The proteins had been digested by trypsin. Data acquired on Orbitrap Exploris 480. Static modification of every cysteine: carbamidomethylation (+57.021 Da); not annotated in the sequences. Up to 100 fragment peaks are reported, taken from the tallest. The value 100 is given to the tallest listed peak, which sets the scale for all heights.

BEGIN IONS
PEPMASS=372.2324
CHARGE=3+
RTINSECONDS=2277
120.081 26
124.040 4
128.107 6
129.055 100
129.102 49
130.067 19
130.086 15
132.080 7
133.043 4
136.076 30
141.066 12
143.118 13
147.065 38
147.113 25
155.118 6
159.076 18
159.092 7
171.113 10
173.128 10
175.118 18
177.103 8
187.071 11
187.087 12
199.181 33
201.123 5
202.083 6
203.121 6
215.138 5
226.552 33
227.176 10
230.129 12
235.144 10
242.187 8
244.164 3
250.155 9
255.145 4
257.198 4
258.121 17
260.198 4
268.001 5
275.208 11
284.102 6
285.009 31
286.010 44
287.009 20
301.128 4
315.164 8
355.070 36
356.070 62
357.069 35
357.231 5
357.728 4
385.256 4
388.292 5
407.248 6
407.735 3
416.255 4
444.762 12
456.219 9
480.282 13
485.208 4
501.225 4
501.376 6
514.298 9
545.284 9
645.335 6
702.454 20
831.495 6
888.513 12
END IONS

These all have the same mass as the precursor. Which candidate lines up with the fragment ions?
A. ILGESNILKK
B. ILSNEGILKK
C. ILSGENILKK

The peptide is ILGESNILKK (A).

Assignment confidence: confident, 99%
Fragment ions:
ion	m/z
y1-H2O	129.102
y1-NH3	130.086
y1	147.113
a2	199.181
b2	227.176
y2-H2O	257.198
y2	275.208
y3	388.292
y7-H2O^2+	407.248
y7-NH3^2+	407.735
y7^2+	416.255
y8^2+	444.762
y4	501.376
y6	702.454
y7	831.495
y8	888.513